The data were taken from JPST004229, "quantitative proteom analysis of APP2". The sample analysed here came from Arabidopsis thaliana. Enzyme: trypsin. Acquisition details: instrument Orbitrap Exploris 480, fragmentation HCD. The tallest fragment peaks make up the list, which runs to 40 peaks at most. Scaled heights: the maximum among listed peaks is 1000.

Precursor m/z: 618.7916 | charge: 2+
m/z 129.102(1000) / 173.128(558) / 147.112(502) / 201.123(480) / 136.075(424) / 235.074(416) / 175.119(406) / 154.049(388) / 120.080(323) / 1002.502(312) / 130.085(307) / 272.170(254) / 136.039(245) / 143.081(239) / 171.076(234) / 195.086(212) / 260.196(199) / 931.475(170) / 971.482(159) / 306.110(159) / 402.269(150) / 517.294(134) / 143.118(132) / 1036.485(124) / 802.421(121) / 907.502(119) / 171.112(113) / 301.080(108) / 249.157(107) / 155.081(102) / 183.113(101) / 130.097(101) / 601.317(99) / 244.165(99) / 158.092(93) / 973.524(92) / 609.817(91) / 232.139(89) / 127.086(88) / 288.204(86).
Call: SM[+15.9949]AEDAVDAAIK (very strong)
Molecular formula: C50H85N13O21S
Theoretical neutral mass: 1235.5704 Da
Error: -1.4 ppm
Share of listed intensity explained: 41%
Cleavages seen: 7 of 11
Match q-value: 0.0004
Protein match: Glycerol-3-phosphate dehydrogenase SDP6, mitochondrial (SDP6, Q9SS48)
Taxon: Arabidopsis thaliana
Precursor neutral mass: 1235.569 Da
Order not shown by the fragments: S1-M2, D5-V7
Fragment ions:
y1: 147.112
y2: 260.196
y4: 402.269
y5: 517.294
y8: 802.421
y9: 931.475
y10: 1002.502
b2: 235.074
b3: 306.110
y1-H2O: 129.102
y1-NH3: 130.085
b2-CH4SO: 171.076